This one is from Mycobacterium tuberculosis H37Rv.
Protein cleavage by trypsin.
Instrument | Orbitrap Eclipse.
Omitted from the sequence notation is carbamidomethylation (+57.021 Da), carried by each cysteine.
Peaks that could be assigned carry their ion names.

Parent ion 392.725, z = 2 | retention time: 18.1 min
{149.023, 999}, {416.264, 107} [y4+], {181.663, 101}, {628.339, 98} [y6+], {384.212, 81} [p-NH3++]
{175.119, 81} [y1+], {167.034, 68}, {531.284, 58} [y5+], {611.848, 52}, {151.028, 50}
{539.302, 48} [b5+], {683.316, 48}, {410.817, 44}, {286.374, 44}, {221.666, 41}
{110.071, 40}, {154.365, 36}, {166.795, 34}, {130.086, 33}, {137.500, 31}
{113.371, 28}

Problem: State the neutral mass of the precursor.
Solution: Applying (m/z − 1.00728) × 2 yields 783.435 Da.

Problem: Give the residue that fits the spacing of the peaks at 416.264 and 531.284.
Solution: The match is aspartate (D): gap 115.020, residue mass 115.027.

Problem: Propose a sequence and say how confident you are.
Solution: RPDVAAR
Confidence: secure, 99%
Not ruled out: none found

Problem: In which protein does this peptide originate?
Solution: DUF2277 domain-containing protein (Rv2828A, I6YAC9), residues 78 to 84.

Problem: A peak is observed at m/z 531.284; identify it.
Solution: m/z 531.284 = y5+; the last 5 residues (DVAAR), charge 1+.

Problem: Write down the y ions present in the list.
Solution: y1, y4, y5 and y6.

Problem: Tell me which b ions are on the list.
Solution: b5.